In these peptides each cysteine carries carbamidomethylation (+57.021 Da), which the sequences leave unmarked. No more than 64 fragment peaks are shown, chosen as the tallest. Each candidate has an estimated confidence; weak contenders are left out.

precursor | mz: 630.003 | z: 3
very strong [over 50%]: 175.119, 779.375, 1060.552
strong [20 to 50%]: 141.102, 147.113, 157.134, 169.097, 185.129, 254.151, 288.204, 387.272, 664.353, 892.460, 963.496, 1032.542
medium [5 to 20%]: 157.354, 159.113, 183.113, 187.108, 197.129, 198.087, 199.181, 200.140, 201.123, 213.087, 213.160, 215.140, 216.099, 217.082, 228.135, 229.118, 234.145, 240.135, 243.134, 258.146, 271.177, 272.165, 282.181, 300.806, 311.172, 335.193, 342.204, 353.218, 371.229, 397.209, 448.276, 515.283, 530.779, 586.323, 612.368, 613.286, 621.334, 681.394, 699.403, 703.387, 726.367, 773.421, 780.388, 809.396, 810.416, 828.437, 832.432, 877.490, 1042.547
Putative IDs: {"LASVLNTEPALDSELTSK": "99%"}
Molecular formula: C81H138N20O31
Theoretical neutral mass: 1886.9837 Da
Bond coverage: 13 of 17
Neutral mass: 1886.987 Da
Order not fixed by the main ion series: L1-A2, L5-T7, S13-E14
Peak assignments: 141.102 internal PA-CO | 147.113 y(1) | 157.134 a(2) | 159.113 internal SV-CO | 169.097 internal PA | 185.129 b(2) | 187.108 internal SV | 197.129 internal LT-H2O | 198.087 internal NT-H2O | 200.140 internal LN-CO | 201.123 internal LD-CO | 213.160 internal VL | 215.140 internal LT | 216.099 internal NT | 217.082 internal SE | 228.135 internal LN | 229.118 internal LD | 234.145 y(2) | 240.135 internal ASV-H2O | 243.134 internal EL | 254.151 b(3)-H2O | 258.146 internal ASV | 272.165 b(3) | 282.181 internal PAL | 335.193 y(3) | 353.218 b(4)-H2O | 371.229 b(4) | 397.209 internal PALD | 448.276 y(4) | 530.779 y(10)(2+) | 613.286 internal PALDSE | 664.353 y(6) | 681.394 b(7)-H2O | 699.403 b(7) | 779.375 y(7) | 828.437 b(8) | 892.460 y(8) | 963.496 y(9) | 1042.547 y(10)-H2O | 1060.552 y(10)

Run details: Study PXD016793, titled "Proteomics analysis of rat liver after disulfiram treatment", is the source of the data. The material is from Rattus norvegicus. The sample: strain: Sprague-Dawley; material: liver; treatment: none (standard diet alone); dose: 0 mg/kg body weight; medium: standard diet; time: 12 weeks. The digest was prepared with trypsin. The mass spectrometer used was Q Exactive, with HCD as the fragmentation method.